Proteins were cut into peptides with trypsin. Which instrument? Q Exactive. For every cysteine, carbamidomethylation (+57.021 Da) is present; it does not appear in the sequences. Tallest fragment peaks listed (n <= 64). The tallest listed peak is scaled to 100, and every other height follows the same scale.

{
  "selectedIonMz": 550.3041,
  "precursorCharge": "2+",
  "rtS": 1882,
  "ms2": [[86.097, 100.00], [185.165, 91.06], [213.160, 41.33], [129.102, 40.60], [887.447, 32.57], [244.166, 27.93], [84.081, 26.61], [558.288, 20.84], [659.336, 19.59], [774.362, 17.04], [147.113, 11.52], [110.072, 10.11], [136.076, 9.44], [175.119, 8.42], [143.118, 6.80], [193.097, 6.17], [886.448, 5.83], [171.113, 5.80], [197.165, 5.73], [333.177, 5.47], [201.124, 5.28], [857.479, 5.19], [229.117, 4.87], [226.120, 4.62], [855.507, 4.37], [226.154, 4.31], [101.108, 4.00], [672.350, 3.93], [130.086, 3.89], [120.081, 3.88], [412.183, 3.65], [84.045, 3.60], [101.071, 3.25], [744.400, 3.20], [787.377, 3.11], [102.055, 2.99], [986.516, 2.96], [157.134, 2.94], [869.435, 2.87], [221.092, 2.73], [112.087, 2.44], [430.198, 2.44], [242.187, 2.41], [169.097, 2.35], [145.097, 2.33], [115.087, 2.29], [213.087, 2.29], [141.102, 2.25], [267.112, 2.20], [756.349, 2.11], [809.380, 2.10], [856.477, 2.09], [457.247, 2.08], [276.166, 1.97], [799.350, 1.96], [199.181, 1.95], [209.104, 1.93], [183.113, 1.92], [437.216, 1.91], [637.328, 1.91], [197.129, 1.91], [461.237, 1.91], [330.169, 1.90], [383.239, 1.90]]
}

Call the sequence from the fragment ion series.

The neutral mass of the precursor (m/z 550.3041, 2+) is 1098.594 Da.

y ladder (C-terminus first), start = water + proton (19.018):
y1 147.113: +128.095 = K
y ion 333.177: +186.064 = possibly W, or A + D, or E + G (order not shown)
y ion 461.237: +128.060 = Q
y ion 558.288: +97.051 = P
y ion 659.336: +101.048 = T
y ion 774.362: +115.026 = D
y ion 887.447: +113.085 = L/I
y ion 986.516: +99.069 = V
The gap from the last y ion to the whole peptide (MH+) is 113.08, which corresponds to L/I

Result: LVLDTPQ[gap 186.064]K, incomplete where a mass is shown. L = Leu or Ile.

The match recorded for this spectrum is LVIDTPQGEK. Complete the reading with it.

186.064 Da is GE, whose residues add up to 186.064.
The whole peptide comes to 1098.592 Da, against 1098.594 measured.

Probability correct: 99%
Fragment assignments: 147.113 -> y1 | 333.177 -> y3 | 461.237 -> y4 | 558.288 -> y5 | 659.336 -> y6 | 330.169 -> y6²⁺ | 774.362 -> y7 | 887.447 -> y8 | 986.516 -> y9 | 213.160 -> b2 | 129.102 -> y1-H2O | 130.086 -> y1-NH3 | 756.349 -> y7-H2O | 869.435 -> y8-H2O | 185.165 -> a2 | 201.124 -> internal ID-CO | 226.120 -> internal PQ | 229.117 -> internal ID | 412.183 -> internal PQGE | 84.045 -> E-H2O immonium | 84.081 -> K-NH3 immonium | 86.097 -> L/I immonium | 101.071 -> Q immonium | 101.108 -> K immonium | 102.055 -> E immonium